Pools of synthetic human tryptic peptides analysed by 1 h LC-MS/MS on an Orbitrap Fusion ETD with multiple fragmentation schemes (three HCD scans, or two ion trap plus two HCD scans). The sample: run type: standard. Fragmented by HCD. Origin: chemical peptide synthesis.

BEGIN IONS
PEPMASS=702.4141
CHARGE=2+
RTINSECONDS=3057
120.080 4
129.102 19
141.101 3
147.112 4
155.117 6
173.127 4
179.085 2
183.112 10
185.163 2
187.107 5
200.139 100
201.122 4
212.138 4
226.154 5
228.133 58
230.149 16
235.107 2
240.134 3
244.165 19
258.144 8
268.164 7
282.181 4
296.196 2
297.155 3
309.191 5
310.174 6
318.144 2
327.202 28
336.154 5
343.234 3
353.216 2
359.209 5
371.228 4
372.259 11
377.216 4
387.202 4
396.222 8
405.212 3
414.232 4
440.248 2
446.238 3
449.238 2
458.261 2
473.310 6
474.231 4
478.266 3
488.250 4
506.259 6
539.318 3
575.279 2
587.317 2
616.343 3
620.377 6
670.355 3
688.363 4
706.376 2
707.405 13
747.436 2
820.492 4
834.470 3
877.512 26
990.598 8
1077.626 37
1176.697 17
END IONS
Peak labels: 200.14 [a2], 228.13 [b2], 1077.63 [y10], 327.20 [b3], 877.51 [y8], 244.17 [y2], 129.10 [y1-H2O], 1176.70 [y11], 230.15 [internal TK], 707.41 [y6], 372.26 [y3], 183.11 [internal SL-H2O], 396.22 [b4-H2O], 258.14 [internal SLG], 990.60 [y9], 473.31 [y4], 310.17 [b3-NH3], 620.38 [y5], 336.15 [internal SFT], 187.11 [internal VS], 359.21 [internal FTK-H2O], 226.15 [y2-H2O], 309.19 [b3-H2O], 212.14 [internal TK-H2O], 371.23 [internal SLGL], 820.49 [y7], 377.22 [internal FTK], 120.08 [imm. F], 173.13 [internal SL-CO], 147.11 [y1], 414.23 [b4], 201.12 [internal SL], 240.13 [internal SLG-H2O], 539.32 [y10^2], 405.21 [internal GLSF], 235.11 [internal SF], 318.14 [internal SFT-H2O], 449.24 [internal LSFT]
Top candidate: NLVSLGLSFTKPK
Confidence: 99%
Formula: C65H110N16O18
Theoretical neutral mass: 1402.8184 Da
Intensity explained: 85%
Neutral mass: 1402.814 Da